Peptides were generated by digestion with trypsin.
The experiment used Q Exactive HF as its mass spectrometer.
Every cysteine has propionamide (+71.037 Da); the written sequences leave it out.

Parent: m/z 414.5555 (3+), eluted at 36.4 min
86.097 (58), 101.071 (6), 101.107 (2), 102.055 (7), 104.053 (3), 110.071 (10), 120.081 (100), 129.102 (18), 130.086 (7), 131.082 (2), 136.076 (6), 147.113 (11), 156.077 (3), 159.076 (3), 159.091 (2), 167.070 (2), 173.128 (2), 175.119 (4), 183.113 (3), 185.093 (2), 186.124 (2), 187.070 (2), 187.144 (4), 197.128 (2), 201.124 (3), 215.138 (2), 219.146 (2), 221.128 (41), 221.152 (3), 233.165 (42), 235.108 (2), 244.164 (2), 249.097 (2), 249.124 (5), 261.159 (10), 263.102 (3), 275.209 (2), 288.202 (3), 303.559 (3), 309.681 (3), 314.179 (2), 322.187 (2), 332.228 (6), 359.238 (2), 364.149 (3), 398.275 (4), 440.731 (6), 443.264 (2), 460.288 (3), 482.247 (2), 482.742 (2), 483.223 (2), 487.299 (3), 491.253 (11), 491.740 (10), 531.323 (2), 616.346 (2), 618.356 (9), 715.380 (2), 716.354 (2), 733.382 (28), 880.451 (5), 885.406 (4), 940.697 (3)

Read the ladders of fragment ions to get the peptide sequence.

Precursor neutral mass is 1240.645 Da (m/z 414.5555, charge state 3+).

y fragments, read from the C-terminus, starting with one water and one proton (19.018):
y1 147.113: +128.095 = K
y2 275.209: +128.096 = K
y3 332.228: +57.019 = G
y4 460.288: +128.060 = Q
y5 531.323: +71.035 = A
y6 618.356: +87.033 = S
y7 733.382: +115.026 = D
y8 880.451: +147.069 = F
The gap from the last y ion to the whole peptide (MH+) is 361.20, which corresponds to a gap (residues unknown)

What the steps support is {361.20}FDSAQGKK; they leave the rest open.

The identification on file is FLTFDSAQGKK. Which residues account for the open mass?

361.20 = FLT (calculated 361.200)
Whole peptide: calculated 1240.645 Da, measured 1240.645.

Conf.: near certain
Labelled peaks: immonium L/I (86.097), immonium Q (101.071), immonium K (101.107), immonium F (120.081), y1-H2O (129.102), y1-NH3 (130.086), int(SA-CO) (131.082), y1 (147.113), int(SA) (159.076), int(GK) (186.124), int(LT-CO) (187.144), int(LT-H2O) (197.128), int(LT) (215.138), int(TF-CO) (221.128), a2 (233.165), int(FD-CO) (235.108), int(TF) (249.124), b2 (261.159), int(FD) (263.102), y2 (275.209), y6^2 (309.681), int(QGK) (314.179), y3 (332.228), int(TFD) (364.149), y8^2 (440.731), y4-NH3 (443.264), y4 (460.288), y9-H2O^2 (482.247), y9-NH3^2 (482.742), y9^2 (491.253), y5 (531.323), y6 (618.356), y7-NH3 (716.354), y7 (733.382), y8 (880.451)